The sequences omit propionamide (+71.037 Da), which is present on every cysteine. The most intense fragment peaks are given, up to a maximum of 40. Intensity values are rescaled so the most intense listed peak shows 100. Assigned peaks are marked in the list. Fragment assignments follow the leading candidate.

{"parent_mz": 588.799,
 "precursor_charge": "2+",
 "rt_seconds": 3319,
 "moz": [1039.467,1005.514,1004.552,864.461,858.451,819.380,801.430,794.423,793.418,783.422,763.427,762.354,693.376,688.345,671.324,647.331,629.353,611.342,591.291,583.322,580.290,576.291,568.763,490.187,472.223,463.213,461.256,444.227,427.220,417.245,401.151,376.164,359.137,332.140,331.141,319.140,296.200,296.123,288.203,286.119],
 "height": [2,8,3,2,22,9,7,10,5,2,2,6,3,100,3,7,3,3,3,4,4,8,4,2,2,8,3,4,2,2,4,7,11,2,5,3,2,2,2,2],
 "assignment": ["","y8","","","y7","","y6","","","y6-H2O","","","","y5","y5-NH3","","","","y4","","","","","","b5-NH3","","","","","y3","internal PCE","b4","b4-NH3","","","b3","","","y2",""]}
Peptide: GNFGIPCELR (confidence 99%)
Mods: only the fixed ones
Protein match: Bifunctional phosphoribosylaminoimidazole carboxylase/phosphoribosylaminoimidazole succinocarboxamide synthetase (PAICS, P22234)
Position in protein: 289-298
Taxon: Homo sapiens
Cleavage: one end was not made by the enzyme
Order not shown by the fragments: G1-N2, L9-R10

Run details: The sample was sourced from Homo sapiens. Sample conditions: material: cerebral cortex; clinical group: Alzheimer disease; extract: sarkosyl-insoluble fraction. Peptides were generated by digestion with trypsin. Source instrument: timsTOF Pro.